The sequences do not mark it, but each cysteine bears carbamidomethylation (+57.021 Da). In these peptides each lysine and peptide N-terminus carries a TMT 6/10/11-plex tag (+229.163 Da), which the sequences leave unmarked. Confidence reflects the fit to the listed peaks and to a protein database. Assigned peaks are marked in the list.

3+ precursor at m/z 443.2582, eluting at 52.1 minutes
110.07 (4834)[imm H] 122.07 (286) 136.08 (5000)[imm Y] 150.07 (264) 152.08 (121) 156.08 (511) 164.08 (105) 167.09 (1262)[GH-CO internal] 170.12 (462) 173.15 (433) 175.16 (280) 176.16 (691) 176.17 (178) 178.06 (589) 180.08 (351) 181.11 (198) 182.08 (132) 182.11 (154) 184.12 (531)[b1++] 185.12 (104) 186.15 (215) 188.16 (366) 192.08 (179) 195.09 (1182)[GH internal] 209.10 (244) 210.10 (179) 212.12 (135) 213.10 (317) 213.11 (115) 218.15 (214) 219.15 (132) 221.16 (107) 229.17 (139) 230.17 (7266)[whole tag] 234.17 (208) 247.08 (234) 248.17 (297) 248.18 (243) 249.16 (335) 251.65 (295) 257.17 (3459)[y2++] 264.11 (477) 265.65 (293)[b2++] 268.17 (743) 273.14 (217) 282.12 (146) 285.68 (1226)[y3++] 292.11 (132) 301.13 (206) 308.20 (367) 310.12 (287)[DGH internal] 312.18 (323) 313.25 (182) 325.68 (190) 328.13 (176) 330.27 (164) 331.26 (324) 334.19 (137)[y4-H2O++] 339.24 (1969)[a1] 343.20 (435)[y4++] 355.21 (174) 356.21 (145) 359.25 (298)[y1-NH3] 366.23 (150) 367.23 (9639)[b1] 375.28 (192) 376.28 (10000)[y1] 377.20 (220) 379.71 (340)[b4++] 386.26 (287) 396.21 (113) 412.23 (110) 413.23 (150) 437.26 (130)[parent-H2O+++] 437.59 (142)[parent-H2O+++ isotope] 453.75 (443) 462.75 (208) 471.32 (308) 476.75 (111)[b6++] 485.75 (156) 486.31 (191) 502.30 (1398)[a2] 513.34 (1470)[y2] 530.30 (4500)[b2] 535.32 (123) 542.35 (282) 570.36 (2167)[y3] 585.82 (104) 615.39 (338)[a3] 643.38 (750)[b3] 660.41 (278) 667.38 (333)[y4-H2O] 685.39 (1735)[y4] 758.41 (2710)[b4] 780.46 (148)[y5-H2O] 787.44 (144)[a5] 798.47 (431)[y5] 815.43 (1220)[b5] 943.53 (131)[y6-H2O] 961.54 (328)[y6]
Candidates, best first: {"HYLDGHK": "high, 98%"}
Chemical formula: C55[13C]8H96N14[15N]2O15
Calculated monoisotopic mass: 1326.7450 Da
Error: +5.8 ppm
Protein: Large ribosomal subunit protein uL2 (rplB, B8G1W9)
Observed mass: 1326.753 Da
Termini: one end was not made by the enzyme
Residues the ladder does not order: none

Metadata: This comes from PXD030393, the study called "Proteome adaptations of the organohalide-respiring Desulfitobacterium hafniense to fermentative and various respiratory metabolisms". organism=Desulfitobacterium hafniense DCB-2. Conditions of this sample: strain: DCB-2; material: cells; extract: OFF-Gel peptide fraction; fraction: 10. Proteolysis was carried out with trypsin. Measured on Orbitrap Fusion Lumos (HCD).